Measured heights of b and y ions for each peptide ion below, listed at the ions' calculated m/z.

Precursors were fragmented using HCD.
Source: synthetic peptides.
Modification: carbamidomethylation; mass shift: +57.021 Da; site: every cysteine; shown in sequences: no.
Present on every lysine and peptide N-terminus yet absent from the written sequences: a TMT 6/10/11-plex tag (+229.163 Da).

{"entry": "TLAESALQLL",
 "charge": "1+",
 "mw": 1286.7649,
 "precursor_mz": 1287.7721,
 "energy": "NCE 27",
 "mz": [331.218,373.245,444.302,515.339,644.382,731.414,802.451,915.535,957.562,1043.593,1156.677],
 "int": [6,1,12,16,34,25,53,79,1,100,82],
 "ann": ["b1","y3","b2","b3","b4","b5","b6","b7","y9","b8","b9"]}

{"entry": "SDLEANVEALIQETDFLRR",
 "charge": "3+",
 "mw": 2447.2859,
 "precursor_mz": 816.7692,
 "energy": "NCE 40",
 "mz": [175.119,222.656,296.190,317.202,331.220,353.703,404.227,432.229,444.304,468.749,532.778,545.313,589.320,591.373,645.862,674.356,681.380,706.399,745.393,745.902,795.436,852.457,859.436,887.976,936.490,952.497,958.504,1009.039,1064.548,1066.553,1087.547,1137.594,1158.584,1177.632,1271.668,1290.716,1361.754,1384.752,1490.796],
 "int": [41,1,49,5,2,2,8,32,1,1,4,23,6,15,3,63,8,2,47,2,2,1,100,5,4,2,19,8,7,2,25,4,25,5,8,2,2,1,1],
 "ann": ["y1","y3^2","y4^2","b1","y2","y5^2","y6^2","b2","y3","y7^2","y8^2","b3","y9^2","y4","y10^2","b4","y11^2","y5","b5","y12^2","y13^2","y14^2","b6","y15^2","y7","y16^2","b7","y17^2","y8","y18^2","b8","b18^2","b9","y9","b10","y10","y11","b11","y12"]}

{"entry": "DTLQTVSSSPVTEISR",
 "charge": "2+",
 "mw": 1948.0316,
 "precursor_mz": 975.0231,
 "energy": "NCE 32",
 "mz": [175.119,345.197,375.235,446.245,559.329,687.387,788.435,801.446,887.504,888.479,974.536,975.511,1062.543,1148.600,1161.611,1262.659,1390.717,1503.801,1604.849],
 "int": [3,4,2,3,4,4,3,2,3,2,45,100,6,2,3,4,3,2,2],
 "ann": ["y1","b1","y3","b2","b3","b4","b5","y7","b6","y8","b7","y9","y10","b9","y11","y12","y13","y14","y15"]}

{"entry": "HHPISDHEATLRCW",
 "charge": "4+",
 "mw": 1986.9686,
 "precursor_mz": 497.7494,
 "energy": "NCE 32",
 "mz": [205.097,252.648,351.852,365.128,367.229,394.867,418.546,458.746,495.570,504.288,521.229,527.275,536.753,541.256,591.796,634.313,637.783,677.839,694.325,735.361,742.851,806.398,916.484,935.440],
 "int": [11,22,39,11,100,67,22,50,39,89,28,39,11,11,11,33,22,17,17,67,33,67,11,17],
 "ann": ["y1","b2^2","b7^3","y2","b1","b8^3","b9^3","b6^2","y12^3","b2","y3","b7^2","y8^2","y13^3","b8^2","y4","y10^2","b10^2","y11^2","y5","y12^2","y6","b6","y7"]}

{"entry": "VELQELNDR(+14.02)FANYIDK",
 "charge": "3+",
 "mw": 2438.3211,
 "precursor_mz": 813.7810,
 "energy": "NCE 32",
 "mz": [329.239,376.276,458.281,491.303,571.365,604.387,635.361,670.872,699.424,744.406,767.450,779.925,806.438,828.466,836.946,881.493,918.478,934.989,941.551,952.530,975.020,991.531,1032.534,1055.593,1056.052,1099.599,1170.620],
 "int": [35,100,30,23,14,18,31,5,12,2,9,2,8,17,2,8,2,2,5,8,2,2,5,3,2,5,10],
 "ann": ["b1","y1","b2","y2","b3","y3","y8^2","b9^2","b4","b10^2","y4","b11^2","y11^2","b5","b12^2","y5","b13^2","y13^2","b6","y6","b14^2","y14^2","b15^2","b7","y15^2","y7","b8"]}

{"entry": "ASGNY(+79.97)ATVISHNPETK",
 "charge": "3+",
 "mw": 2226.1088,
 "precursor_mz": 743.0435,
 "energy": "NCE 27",
 "mz": [301.207,352.213,376.276,388.239,409.234,477.323,477.764,521.280,577.822,606.366,627.356,677.880,703.419,705.834,762.856,811.382,817.462,873.371,875.904,920.446,954.521,963.962,974.418,1041.553,1073.487,1154.637,1186.571,1273.603],
 "int": [3,1,3,2,3,4,14,15,11,2,4,1,72,14,100,2,20,1,2,2,3,2,3,6,8,1,7,2],
 "ann": ["b1","y4^2","y1","b2","y5^2","y2","y6^2","y7^2","y8^2","y3","y9^2","y10^2","y4","b11^2","b12^2","b13^2","y5","b6","b14^2","y14^2","y6","y15^2","b7","y7","b8","y8","b9","b10"]}